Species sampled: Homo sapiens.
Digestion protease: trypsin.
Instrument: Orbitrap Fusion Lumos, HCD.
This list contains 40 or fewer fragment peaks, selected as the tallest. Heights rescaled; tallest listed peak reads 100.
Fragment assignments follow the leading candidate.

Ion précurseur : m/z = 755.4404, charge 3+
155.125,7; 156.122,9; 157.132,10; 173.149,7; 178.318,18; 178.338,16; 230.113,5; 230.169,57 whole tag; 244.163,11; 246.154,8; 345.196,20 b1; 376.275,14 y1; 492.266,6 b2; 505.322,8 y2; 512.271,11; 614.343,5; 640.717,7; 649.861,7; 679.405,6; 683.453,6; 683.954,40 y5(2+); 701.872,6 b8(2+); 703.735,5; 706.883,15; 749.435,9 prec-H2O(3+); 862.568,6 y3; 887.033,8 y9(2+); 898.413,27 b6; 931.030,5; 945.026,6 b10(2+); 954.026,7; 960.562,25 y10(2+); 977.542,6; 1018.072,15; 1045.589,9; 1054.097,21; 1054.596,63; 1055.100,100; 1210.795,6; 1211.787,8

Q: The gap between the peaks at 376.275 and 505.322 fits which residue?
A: The interval measures 129.047 and matches glutamate (E), residue mass 129.043.

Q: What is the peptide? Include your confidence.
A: [+229.1629]-DFGSFDK[+229.1629]FK[+229.1629]EK[+229.1629]
Estimated confidence: very high, 99%

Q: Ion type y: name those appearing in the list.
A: y1, y2, y3, y5, y9 and y10.

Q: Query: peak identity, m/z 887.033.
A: Assignment for m/z 887.033: y9(2+), i.e. the last 9 residues (GSFDKFKEK), charge 2+.

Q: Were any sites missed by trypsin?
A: Number missed: 2, directly after K7 and K9.

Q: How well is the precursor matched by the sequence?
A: The m/z calculates to 755.4414, so the error is -1.3 ppm.